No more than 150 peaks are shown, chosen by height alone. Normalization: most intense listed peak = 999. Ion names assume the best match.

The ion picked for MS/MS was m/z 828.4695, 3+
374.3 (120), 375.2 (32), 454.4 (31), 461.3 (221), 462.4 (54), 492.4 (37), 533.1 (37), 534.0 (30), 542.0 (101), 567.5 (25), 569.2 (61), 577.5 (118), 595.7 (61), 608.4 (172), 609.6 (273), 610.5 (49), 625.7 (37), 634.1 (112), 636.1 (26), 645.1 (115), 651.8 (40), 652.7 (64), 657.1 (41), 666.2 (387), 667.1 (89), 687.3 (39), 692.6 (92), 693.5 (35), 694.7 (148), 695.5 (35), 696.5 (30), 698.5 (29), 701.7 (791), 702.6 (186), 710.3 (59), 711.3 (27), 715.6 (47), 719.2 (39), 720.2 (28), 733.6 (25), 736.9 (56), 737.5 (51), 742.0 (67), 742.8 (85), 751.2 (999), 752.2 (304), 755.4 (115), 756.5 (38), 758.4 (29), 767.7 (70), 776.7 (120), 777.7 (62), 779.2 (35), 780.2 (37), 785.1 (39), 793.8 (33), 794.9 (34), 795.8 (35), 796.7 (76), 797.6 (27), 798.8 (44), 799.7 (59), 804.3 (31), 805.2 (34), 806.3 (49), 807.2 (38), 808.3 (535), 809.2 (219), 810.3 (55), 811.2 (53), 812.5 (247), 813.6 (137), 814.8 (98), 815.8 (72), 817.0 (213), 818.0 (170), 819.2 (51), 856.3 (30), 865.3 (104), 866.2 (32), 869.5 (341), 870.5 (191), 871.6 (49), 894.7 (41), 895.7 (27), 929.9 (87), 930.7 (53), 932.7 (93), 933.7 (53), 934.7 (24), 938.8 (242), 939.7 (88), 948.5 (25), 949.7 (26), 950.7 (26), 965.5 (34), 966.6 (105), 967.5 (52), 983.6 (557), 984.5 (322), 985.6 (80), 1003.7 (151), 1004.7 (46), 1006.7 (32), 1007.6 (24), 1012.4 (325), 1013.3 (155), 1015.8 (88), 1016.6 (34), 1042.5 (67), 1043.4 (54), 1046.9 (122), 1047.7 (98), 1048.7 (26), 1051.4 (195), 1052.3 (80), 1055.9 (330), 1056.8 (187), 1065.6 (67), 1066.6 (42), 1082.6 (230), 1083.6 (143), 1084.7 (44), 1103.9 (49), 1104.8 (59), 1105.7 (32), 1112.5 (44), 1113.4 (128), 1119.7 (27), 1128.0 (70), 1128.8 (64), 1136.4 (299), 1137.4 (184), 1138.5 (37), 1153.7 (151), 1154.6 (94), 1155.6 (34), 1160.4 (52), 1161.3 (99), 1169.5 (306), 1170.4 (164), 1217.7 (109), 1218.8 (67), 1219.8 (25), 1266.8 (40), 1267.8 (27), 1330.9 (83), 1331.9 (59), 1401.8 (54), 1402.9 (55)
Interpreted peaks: 374.3 is y3, 375.2 is y3 13C, 454.4 is b5, 461.3 is y4, 462.4 is y4 13C, 542.0 is y10^2, 567.5 is b6, 577.5 is y11^2, 608.4 is y5, 609.6 is b12^2, 634.1 is y12^2, 666.2 is b13^2, 692.6 is b14-H2O^2, 701.7 is b14^2, 751.2 is b15^2, 755.4 is y6, 756.5 is y6 13C, 776.7 is y15^2, 808.3 is b16^2, 812.5 is y7, 813.6 is y7 13C, 865.3 is b18^2, 869.5 is y8, 870.5 is y8 13C, 932.7 is b9, 933.7 is b9 13C, 938.8 is b19^2, 966.6 is y9-NH3, 967.5 is y9-NH3 13C, 983.6 is y9, 984.5 is y9 13C, 1012.4 is b20^2, 1015.8 is y19^2, 1051.4 is y20^2, 1055.9 is b21^2, 1082.6 is y10, 1083.6 is y10 13C, 1136.4 is y22^2, 1153.7 is y11, 1154.6 is y11 13C, 1169.5 is b23^2, 1217.7 is b12, 1218.8 is b12 13C, 1266.8 is y12, 1267.8 is y12 13C, 1330.9 is b13, 1331.9 is b13 13C, 1401.8 is b14, 1402.9 is b14 13C
Suggested sequence: IVGIAIEHVDGLLAVNGGFFSNLK (fairly confident, 90%)
Modified residues: none | Monoisotopic mass: 2482.3584 Da | Error: +11.4 ppm | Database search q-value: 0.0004 | Residues the ladder does not order: I1-V2, G3-I4, E7-V9, D10-L12, N22-L23

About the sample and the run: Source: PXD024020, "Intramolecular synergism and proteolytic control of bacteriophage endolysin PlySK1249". Species listed for the study: Streptococcus agalactiae FSL S3-026 and Streptococcus dysgalactiae subsp. equisimilis SK1249. Cleavage enzyme: trypsin. Fragments were measured at unit resolution, so match them within 0.5 m/z.